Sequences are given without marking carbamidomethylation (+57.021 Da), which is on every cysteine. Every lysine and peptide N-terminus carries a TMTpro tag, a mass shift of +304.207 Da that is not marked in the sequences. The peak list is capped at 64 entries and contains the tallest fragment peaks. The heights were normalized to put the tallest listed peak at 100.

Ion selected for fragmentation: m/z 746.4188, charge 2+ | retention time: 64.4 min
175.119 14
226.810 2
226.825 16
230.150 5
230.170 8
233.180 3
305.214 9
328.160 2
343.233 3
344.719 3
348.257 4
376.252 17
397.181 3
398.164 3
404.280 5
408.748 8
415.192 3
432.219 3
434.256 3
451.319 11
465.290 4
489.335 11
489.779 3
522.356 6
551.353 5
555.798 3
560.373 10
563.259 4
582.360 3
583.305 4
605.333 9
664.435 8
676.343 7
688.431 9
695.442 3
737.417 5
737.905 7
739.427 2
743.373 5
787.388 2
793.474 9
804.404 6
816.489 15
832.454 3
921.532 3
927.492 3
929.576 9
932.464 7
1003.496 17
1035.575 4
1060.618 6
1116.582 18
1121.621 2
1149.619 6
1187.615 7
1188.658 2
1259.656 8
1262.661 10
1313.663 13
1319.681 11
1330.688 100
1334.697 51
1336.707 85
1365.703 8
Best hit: ALAQQLMQER
Probability correct: 0.99
Modified residues: only the fixed ones
Monoisotopic mass: 1490.8200 Da
Precursor mass error: +2.0 ppm
Backbone bonds with an ion: 8 of 9
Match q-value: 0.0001
Residues whose order the peaks leave open: Q8-E9
Ions assigned: 175.119 y1, 432.219 y3, 563.259 y4, 676.343 y5, 804.404 y6, 932.464 y7, 1003.496 y8, 1116.582 y9, 376.252 b1, 489.335 b2, 560.373 b3, 688.431 b4, 816.489 b5, 929.576 b6, 1060.618 b7, 415.192 y3-NH3, 348.257 a1, 737.417 parent-H2O^2, 737.905 parent-NH3^2, 328.160 internal AQQ, 305.214 tag ion

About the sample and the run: The sample was digested using trypsin. The instrument used was Orbitrap Fusion Lumos.